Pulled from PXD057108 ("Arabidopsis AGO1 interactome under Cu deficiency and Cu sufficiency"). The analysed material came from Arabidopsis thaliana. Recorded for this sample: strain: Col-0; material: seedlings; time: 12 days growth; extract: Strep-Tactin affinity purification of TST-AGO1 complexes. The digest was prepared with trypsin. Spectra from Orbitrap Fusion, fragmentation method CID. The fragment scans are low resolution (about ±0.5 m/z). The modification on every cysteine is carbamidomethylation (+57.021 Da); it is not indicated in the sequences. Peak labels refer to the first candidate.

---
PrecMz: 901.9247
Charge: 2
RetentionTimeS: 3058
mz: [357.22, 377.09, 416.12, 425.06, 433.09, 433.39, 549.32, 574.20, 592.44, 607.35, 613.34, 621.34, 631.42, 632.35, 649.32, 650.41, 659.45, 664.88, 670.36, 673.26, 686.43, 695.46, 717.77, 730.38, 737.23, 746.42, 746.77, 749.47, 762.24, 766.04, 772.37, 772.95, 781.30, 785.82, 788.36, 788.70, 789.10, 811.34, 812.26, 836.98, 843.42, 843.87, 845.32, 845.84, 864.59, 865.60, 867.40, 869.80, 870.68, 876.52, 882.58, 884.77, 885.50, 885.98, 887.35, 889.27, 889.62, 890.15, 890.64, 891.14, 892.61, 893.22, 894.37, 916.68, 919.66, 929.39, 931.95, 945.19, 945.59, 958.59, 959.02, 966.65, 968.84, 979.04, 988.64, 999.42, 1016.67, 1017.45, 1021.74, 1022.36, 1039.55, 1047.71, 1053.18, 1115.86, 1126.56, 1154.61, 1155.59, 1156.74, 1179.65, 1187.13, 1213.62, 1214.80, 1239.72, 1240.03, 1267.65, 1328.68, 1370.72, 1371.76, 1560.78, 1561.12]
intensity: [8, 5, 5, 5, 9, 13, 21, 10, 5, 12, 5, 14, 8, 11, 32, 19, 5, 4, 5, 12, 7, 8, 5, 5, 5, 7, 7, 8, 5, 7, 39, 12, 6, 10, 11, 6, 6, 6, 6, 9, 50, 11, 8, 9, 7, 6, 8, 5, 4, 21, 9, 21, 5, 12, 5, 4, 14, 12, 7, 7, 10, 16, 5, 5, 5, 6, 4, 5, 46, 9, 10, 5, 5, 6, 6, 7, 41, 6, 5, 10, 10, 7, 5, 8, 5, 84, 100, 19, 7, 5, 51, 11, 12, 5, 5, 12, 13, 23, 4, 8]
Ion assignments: y4 433.39, a5 621.34, b5-H2O 631.42, b5-NH3 632.35, b5 649.32, y6 695.46, b6 746.42, precursor-H2O²⁺ 893.22, y8 929.39, b8 1021.74, y9-H2O 1039.55, y10 1154.61, y11 1267.65, b11 1370.72
Rank 1: KDYEIPQFSFDGSNR, probability 0.90
Elemental formula: C80H115N21O27
Precursor mass error: +4.3 ppm
Matched intensity: 19%
Cleavages seen: 7 of 14
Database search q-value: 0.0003